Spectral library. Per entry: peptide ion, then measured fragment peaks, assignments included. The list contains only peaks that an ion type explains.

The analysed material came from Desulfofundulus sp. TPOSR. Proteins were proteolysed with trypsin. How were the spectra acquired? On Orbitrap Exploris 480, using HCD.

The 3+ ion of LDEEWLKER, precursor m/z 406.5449
552.771=100 <y8++>
731.426=62 <y5+>
545.342=62 <y4+>
432.259=53 <y3+>
860.464=36 <y6+>
245.079=35 <int(DE)>
486.254=34 <y7-H2O++>
421.732=34 <y6-H2O++>
217.081=31 <int(DE-CO)>
495.260=30 <y7++>
102.056=25 <imm E>
366.216=24 <y5++>
175.120=24 <y1+>
159.093=23 <imm W>
374.122=20 <int(DEE)>
430.738=20 <y6++>
544.263=13 <y8-NH3++>
201.124=13 <a2+>
543.764=11 <y8-H2O++>
229.120=9 <b2+>
304.165=8 <y2+>
560.202=7 <int(DEEW)>
Est. probability: 0.99

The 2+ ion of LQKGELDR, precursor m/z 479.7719
717.392=100 <y6+>
589.297=67 <y5+>
414.718=32 <y7-NH3++>
414.224=24 <y7-H2O++>
242.151=21 <b2+>
359.200=20 <y6++>
175.120=20 <y1+>
225.125=10 <b2-NH3+>
403.228=9 <y3+>
845.451=8 <y7+>
350.688=8 <y6-NH3++>
423.230=7 <y7++>
828.428=7 <y7-NH3+>
471.259=6 <precursor-NH3++>
101.071=5 <imm Q>
532.274=5 <y4+>
Est. probability: 0.99

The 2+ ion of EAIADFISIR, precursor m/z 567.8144
821.455=100 <y7+>
750.420=60 <y6+>
635.393=45 <y5+>
201.089=33 <b2+>
375.240=26 <y3+>
173.094=24 <a2+>
488.321=23 <y4+>
120.082=18 <imm F>
296.163=13 <b3-H2O+>
934.554=13 <y8+>
175.119=11 <y1+>
Est. probability: 0.99

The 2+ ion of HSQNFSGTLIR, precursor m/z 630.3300
110.072=100 <imm H>
621.325=63 <precursor-H2O++>
1122.594=62 <y10+>
1035.564=44 <y9+>
225.099=42 <b2+>
907.505=25 <y8+>
175.119=18 <y1+>
646.387=16 <y6+>
793.458=13 <y7+>
1104.574=8 <y10-H2O+>
197.104=7 <a2+>
467.200=4 <b4+>
Est. probability: 0.99

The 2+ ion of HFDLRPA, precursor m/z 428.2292
110.072=100 <imm H>
718.392=63 <y6+>
456.297=52 <y4+>
571.323=37 <y5+>
257.141=23 <a2+>
285.137=15 <b2+>
187.109=13 <y2+>
120.082=5 <imm F>
532.292=5 <int(FDLR)>
400.163=4 <b3+>
385.222=4 <int(DLR)>
652.328=4 <b5-NH3+>
382.154=4 <b3-H2O+>
335.180=3 <b5++>
169.099=3 <y2-H2O+>
Est. probability: 0.95

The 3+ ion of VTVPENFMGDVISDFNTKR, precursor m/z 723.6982
935.449=100 <y16++>
867.435=55 <y7+>
183.114=45 <b2-H2O+>
1251.641=41 <y11+>
624.301=41 <y16+++ isotope>
201.124=35 <b2+>
282.182=33 <b3-H2O+>
623.970=31 <y16+++>
980.523=25 <y8+>
665.372=19 <y5+>
822.404=18 <y14++>
341.147=18 <int(PEN)>
227.104=17 <int(PE)>
173.130=16 <a2+>
1382.678=16 <y12+>
488.217=15 <int(PENF)>
887.425=14 <y15++ isotope>
1079.592=13 <y9+>
984.983=11 <y17++>
780.402=11 <y6+>
434.223=10 <y7++>
926.942=10 <y16-NH3++>
691.845=10 <y12++>
886.921=9 <y15++>
619.258=9 <int(PENFM)>
199.109=8 <int(PE-CO)>
657.326=8 <y17+++ isotope>
518.311=7 <y4+>
1194.628=7 <y10+>
175.120=7 <y1+>
490.763=7 <y8++>
926.456=6 <y16-H2O++>
656.993=6 <y17+++>
Est. probability: 0.99